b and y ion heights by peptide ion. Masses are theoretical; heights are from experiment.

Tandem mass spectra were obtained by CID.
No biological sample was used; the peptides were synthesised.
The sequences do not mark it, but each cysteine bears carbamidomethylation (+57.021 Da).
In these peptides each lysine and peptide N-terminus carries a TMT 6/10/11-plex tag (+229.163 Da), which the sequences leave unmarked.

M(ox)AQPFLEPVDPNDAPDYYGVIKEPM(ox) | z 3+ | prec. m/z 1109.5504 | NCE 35
392.149|43 y3
431.749|29 y5^2
481.283|14 y6^2
509.794|14 y7^2
576.301|87 b3
672.857|29 y9^2
673.354|43 b4
730.371|29 y10^2
749.406|261 y4
778.897|203 y11^2
814.416|101 y12^2
820.422|72 b5
862.491|290 y5
871.929|116 y13^2
928.951|188 y14^2
933.507|724 b6
961.559|116 y6
977.477|261 y15^2
1018.580|362 y7
1034.990|666 y16^2
1062.549|536 b7
1084.525|232 y17^2
1133.051|478 y18^2
1159.602|43 b8
1181.644|116 y8
1197.572|203 y19^2
1254.114|87 y20^2
1258.670|232 b9
1327.649|29 y21^2
1344.707|43 y9
1373.697|203 b10
1376.175|101 y22^2
1459.734|43 y10
1468.251|594 b22^2
1470.750|43 b11
1475.723|43 y24^2
1532.773|999 b23^2
1556.787|159 y11
1581.299|29 b24^2
1584.793|116 b12
1627.824|29 y12
1699.820|58 b13
1770.857|159 b14
1856.894|14 y14
1953.947|14 y15
1982.937|14 b16

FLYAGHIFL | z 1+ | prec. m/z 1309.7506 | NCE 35
377.239|10 b1
490.323|80 b2
653.386|150 b3
724.423|190 b4
781.445|190 b5
820.435|30 y7
918.503|799 b6
933.519|40 y8
1031.588|999 b7
1178.656|549 b8

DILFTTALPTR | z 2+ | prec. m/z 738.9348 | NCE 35
279.174|22 y5^2
345.197|910 b1
373.219|222 y3
458.281|799 b2
486.303|178 y4
510.298|111 y9^2
557.341|222 y5
566.840|111 y10^2
571.365|999 b3
658.388|400 y6
718.434|755 b4
759.436|488 y7
819.481|311 b5
906.504|888 y8
920.529|244 b6
991.566|577 b7
1019.588|999 y9
1104.650|710 b8
1132.672|621 y10
1302.751|89 b10

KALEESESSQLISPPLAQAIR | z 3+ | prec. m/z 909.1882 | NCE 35
433.266|60 y8^2
450.800|20 b4^2
487.299|10 y4
515.321|20 b5^2
558.336|50 y5
587.428|10 b1
623.358|60 b7^2
666.874|60 b8^2
710.390|50 b9^2
768.473|50 y7
774.419|490 b10^2
830.962|999 b11^2
848.965|10 y16^2
865.525|500 y8
887.504|420 b12^2
900.592|20 b4
931.020|549 b13^2
952.557|470 y9
1029.635|10 b5
1065.641|240 y10
1084.614|20 b16^2
1120.133|20 b17^2
1178.726|90 y11
1184.162|20 b18^2
1219.681|20 b19^2
1245.709|20 b7
1276.223|30 b20^2
1306.784|20 y12
1393.816|10 y13
1419.773|10 b9
1660.916|20 b11
1861.032|10 b13

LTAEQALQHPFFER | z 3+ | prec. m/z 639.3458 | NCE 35
343.254|30 b1
348.179|40 y5^2
416.709|70 y6^2
444.302|50 b2
451.230|40 y3
515.339|150 b3
537.280|50 y8^2
572.799|20 y9^2
598.298|90 y4
611.343|390 b9^2
644.382|100 b4
659.869|30 b10^2
695.351|999 y5
733.404|40 b11^2
772.440|140 b5
787.392|30 y13^2
806.938|60 b12^2
832.410|400 y6
843.477|370 b6
871.459|180 b13^2
956.561|150 b7
960.469|180 y7
1073.553|30 y8
1084.620|270 b8
1144.590|20 y9
1221.679|10 b9

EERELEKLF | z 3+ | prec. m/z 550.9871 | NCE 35
166.086|31 y1
279.170|94 y2
322.682|406 b3^2
359.213|531 b1
387.203|312 b4^2
443.745|187 b5^2
488.255|468 b2
508.267|687 b6^2
582.353|531 y7^2
636.428|593 y3
646.874|999 y8^2
686.895|94 b7^2
765.471|312 y4
878.555|250 y5
1007.597|156 y6
1015.526|94 b6